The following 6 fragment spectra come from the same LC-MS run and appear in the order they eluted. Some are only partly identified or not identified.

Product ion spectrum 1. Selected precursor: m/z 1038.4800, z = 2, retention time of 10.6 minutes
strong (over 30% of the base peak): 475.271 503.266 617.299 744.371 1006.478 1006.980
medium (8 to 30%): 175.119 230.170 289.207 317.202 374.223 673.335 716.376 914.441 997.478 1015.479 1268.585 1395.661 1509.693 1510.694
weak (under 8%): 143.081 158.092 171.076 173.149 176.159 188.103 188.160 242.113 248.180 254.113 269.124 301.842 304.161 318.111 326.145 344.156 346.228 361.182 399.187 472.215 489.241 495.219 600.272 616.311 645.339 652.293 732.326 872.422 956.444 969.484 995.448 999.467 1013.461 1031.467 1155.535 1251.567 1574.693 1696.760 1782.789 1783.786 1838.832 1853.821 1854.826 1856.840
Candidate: (tmt)-SGEP(ox)GAP(ox)GM(ox)P(ox)GLDGAQGER (75%) or something else (25%)
Precursor neutral mass: 2074.945 Da
Matched peaks:
143.081  internal-P(ox)G-CO
158.092  y1-NH3+
171.076  internal-P(ox)G
175.119  y1+
230.170  whole tag
242.113  internal-P(ox)GA
289.207  a1+
304.161  y2+
317.202  b1+
318.111  internal-P(ox)GM(ox)
344.156  y3-NH3+
346.228  a2+
361.182  y3+
374.223  b2+
399.187  internal-P(ox)GLD
472.215  y4-NH3+
475.271  a3+
489.241  y4+
503.266  b3+
600.272  y6-NH3+
616.311  b4+
617.299  y6+
645.339  a5+
673.335  b5+
716.376  a6+
732.326  y7+
744.371  b6+
914.441  b8+
997.478  y10-H2O+
1006.478  precursor-CH4SO++
1006.980  precursor-CH4SO++ isotope
1015.479  y10+
1155.535  y12-CH4SO+
1268.585  y13-CH4SO+
1395.661  b13-CH4SO+
1509.693  y16-CH4SO+
1510.694  y16-CH4SO+ isotope

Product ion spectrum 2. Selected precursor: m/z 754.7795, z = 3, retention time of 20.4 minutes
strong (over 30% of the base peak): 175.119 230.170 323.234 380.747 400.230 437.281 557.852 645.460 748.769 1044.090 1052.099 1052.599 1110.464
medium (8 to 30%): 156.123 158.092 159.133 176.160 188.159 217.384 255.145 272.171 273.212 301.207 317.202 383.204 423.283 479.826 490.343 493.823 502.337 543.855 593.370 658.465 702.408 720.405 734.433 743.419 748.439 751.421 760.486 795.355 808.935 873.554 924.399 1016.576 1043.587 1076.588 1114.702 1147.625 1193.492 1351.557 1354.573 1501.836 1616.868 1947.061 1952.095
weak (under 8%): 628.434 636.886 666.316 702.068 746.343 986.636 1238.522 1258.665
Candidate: (tmt)-AK(tmt)SQLQASNDDLK(tmt)R with an M+1 precursor (99%)
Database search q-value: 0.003 | Precursor neutral mass: 2261.317 Da (M+1 peak)
Matched peaks:
158.092  y1-NH3+
175.119  y1+
230.170  whole tag
273.212  a1+
301.207  b1+
323.234  y3++
380.747  y4++
437.281  b4++
493.823  b5++
557.852  b6++
593.370  b7++
628.434  y3-NH3+
636.886  b8++
645.460  y3+
658.465  b2+
748.439  precursor-H2O+++
748.769  precursor-NH3+++
751.421  b10++
760.486  y4+
808.935  b11++
873.554  b4+
986.636  b5+
1076.588  y7+
1114.702  b6+
1147.625  y8+
1258.665  y9-NH3+
1501.836  b10+
1616.868  b11+

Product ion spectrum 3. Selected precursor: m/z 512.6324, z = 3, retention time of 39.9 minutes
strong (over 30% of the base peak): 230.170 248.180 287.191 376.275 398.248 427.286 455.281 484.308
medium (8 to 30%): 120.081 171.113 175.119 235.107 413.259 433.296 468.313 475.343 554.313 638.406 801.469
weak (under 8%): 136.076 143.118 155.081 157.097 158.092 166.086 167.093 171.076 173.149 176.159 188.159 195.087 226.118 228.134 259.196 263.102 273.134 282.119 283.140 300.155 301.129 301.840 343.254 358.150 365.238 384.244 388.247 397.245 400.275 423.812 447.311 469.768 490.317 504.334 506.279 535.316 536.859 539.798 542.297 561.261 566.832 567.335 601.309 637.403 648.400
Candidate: LGVALSGHYYVK(tmt) (85%) or something else (15%)
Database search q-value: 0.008 | Precursor neutral mass: 1534.875 Da
Matched peaks:
136.076  imm Y
143.118  a2+
171.113  b2+
230.170  whole tag
376.275  y1+
469.768  y5++
475.343  y2+
638.406  y3+
801.469  y4+

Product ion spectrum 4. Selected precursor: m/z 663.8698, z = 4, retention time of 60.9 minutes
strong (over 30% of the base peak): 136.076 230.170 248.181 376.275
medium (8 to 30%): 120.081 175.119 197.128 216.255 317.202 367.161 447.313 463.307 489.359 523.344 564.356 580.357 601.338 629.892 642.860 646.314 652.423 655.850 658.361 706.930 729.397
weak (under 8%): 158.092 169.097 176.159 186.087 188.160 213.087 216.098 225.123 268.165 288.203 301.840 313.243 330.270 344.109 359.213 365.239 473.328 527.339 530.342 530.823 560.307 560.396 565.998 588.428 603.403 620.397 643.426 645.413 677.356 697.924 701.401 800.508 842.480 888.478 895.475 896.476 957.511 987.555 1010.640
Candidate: (tmt)-ELEGALDNAN(deam)K(tmt)ANAEYLK(tmt) with an M+1 precursor (55%) or (tmt)-ELEGALDN(deam)ANK(tmt)ANAEYLK(tmt) with an M+1 precursor (25%) or (tmt)-ELEGALDNANK(tmt)AN(deam)AEYLK(tmt) with an M+1 precursor (5%) or (tmt)-ELEGALDNANK(tmt)ANAEYLK(tmt) with an M+2 precursor (5%)
Either deamidation, or the instrument picked a heavier isotope.
Precursor neutral mass: 2651.450 Da (M+1 peak)
Matched peaks for the first candidate:
136.076  imm Y
230.170  whole tag
359.213  b1+
376.275  y1+
489.359  y2+
601.338  b3+
652.423  y3+
658.361  b4+
697.924  y8++
701.401  a5+
729.397  b5+
842.480  b6+
957.511  b7+

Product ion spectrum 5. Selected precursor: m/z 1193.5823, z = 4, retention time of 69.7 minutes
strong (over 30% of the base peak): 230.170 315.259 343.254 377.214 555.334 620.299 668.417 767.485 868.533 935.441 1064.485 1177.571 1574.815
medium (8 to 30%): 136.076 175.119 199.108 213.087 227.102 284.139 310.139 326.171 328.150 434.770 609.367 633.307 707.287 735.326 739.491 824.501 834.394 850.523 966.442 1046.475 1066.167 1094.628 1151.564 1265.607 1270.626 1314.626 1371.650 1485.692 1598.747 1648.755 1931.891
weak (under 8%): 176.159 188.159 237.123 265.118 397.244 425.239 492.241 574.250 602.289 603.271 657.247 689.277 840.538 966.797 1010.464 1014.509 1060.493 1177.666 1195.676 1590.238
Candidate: (tmt)-LPDLVTPETYTDPSDNQDK(tmt)HNPWYNGHIETVDQDTTR with an M+1 precursor (98%)
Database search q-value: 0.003 | Precursor neutral mass: 4770.300 Da (M+1 peak)
Matched peaks:
136.076  imm Y
175.119  y1+
199.108  internal-TP
213.087  internal-PD
227.102  internal-PE
230.170  whole tag
237.123  internal-TY-CO
265.118  internal-TY
284.139  internal-PW
310.139  internal-TPE-H2O
315.259  a1+
326.171  internal-PDL
328.150  internal-TPE
343.254  b1+
377.214  y3+
425.239  internal-PDLV
492.241  y4+
555.334  b3+
602.289  y5-H2O+
603.271  y5-NH3+
609.367  internal-K(tmt)HN
620.299  y5+
657.247  internal-PSDNQD
668.417  b4+
707.287  internal-PETYTD
735.326  y6+
739.491  a5+
767.485  b5+
834.394  y7+
840.538  a6+
850.523  b6-H2O+
868.533  b6+
935.441  y8+
966.442  y16++
1046.475  y9-H2O+
1064.485  y9+
1066.167  y25+++
1094.628  b8+
1177.571  y10+
1177.666  b9-H2O+
1195.676  b9+
1270.626  y19++
1314.626  y11+
1371.650  y12+
1485.692  y13+
1574.815  b12+
1590.238  y25-NH3++
1598.747  y25++
1648.755  y14+
1931.891  y16+

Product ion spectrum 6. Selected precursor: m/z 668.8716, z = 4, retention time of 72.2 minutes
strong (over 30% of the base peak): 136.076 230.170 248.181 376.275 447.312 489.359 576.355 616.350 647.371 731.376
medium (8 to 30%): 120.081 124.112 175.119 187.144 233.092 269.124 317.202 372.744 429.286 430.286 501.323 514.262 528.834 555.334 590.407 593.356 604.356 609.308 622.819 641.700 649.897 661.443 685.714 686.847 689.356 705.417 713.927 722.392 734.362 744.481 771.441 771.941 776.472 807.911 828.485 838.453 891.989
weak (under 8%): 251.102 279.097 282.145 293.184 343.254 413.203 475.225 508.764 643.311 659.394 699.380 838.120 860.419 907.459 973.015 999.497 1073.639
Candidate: (tmt)-YDNLEFHHLSIPSLDATLK(tmt) with an M+1 precursor (90%)
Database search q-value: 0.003 | Precursor neutral mass: 2671.457 Da (M+1 peak)
Matched peaks:
120.081  imm F
136.076  imm Y
230.170  whole tag
376.275  y1+
413.203  internal-PSLD
489.359  y2+
590.407  y3+
643.311  b8++
661.443  y4+
734.362  b10-H2O++
776.472  y5+
1073.639  y8+

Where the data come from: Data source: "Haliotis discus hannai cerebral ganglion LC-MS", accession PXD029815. Sample from Haliotis discus hannai. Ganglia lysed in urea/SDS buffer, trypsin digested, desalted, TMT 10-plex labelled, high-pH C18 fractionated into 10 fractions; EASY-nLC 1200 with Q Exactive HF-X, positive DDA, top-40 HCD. Recorded for this sample: run type: fraction series; material: cerebral ganglion; time of day: 00:00 (group D) and 12:00 (group L) mixed in TMT set. The sample was digested using trypsin. Fragmented using HCD.